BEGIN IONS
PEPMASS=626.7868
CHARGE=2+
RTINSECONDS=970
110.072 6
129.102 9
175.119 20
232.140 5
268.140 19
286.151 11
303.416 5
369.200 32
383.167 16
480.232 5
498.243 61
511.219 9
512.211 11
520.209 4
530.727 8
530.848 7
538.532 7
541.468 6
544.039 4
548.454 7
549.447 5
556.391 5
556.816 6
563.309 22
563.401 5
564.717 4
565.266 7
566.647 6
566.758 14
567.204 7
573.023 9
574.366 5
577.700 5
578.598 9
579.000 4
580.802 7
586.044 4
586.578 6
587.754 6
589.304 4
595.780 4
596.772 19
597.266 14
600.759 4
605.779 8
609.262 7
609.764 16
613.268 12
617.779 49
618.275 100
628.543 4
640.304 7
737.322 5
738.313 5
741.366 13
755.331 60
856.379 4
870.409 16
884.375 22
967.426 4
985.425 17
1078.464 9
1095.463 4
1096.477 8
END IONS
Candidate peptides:
1. [Gln->pyro-Glu]-QRDEKDEHGR (prob. 0.99)
Chemical formula: C49H77N19O20 | Explained intensity: 64% | Bonds covered: 8 of 9 | From protein: Heterogeneous nuclear ribonucleoprotein U-like protein 2 (HNRNPUL2, Q1KMD3) | Organism: Homo sapiens | Measured neutral mass: 1251.559 Da
Peak labels: 175.119: y1+, 232.140: y2+, 369.200: y3+, 498.243: y4+, 613.268: y5+, 741.366: y6+, 870.409: y7+, 985.425: y8+, 268.140: b2+, 383.167: b3+, 512.211: b4+, 640.304: b5+, 755.331: b6+, 884.375: b7+, 511.219: b8++, 1078.464: b9+, 480.232: y4-H2O+, 967.426: y8-H2O+, 737.322: b6-H2O+, 738.313: b6-NH3+, 530.727: b9-H2O++, 856.379: a7+, 617.779: p-H2O++, 618.275: p-NH3++, 110.072: H immonium

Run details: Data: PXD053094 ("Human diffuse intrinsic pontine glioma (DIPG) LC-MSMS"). Taxon: Homo sapiens. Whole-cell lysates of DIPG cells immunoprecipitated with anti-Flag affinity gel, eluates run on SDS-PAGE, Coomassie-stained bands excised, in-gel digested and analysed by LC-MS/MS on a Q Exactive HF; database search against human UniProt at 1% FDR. Recorded for this sample: material: anti-Flag immunoprecipitate from whole-cell lysate; extract: Flag affinity pull-down, SDS-PAGE gel bands. The protease used was trypsin. The peptide ions were fragmented by HCD; the mass spectrometer was Q Exactive HF.